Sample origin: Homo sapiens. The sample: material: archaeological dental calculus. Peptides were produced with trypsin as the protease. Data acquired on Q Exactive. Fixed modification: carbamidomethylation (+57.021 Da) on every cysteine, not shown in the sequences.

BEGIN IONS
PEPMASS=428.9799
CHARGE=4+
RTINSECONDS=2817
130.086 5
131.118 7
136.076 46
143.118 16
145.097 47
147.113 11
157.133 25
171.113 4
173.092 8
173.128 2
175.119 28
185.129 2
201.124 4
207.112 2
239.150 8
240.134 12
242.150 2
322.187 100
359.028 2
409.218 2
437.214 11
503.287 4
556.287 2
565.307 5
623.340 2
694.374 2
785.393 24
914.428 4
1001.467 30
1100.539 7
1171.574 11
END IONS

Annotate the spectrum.
imm(Y) at 136.08, AV-CO internal at 143.12, a2 at 145.10, AI-CO internal at 157.13, AV internal at 171.11, b2 at 173.09, y1 at 175.12, AI internal at 185.13, IQ internal at 242.15, y2 at 322.19, y3 at 437.21, y4 at 565.31, y6 at 785.39, y7 at 914.43, y8 at 1001.47, y9 at 1100.54, y10 at 1171.57

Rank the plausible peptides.
TAIQKAVSEGYKDFR
Assignment confidence: 99%

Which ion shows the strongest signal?
Ion y2 is the peak at m/z 322.187: the last 2 residues (FR), charge 1+.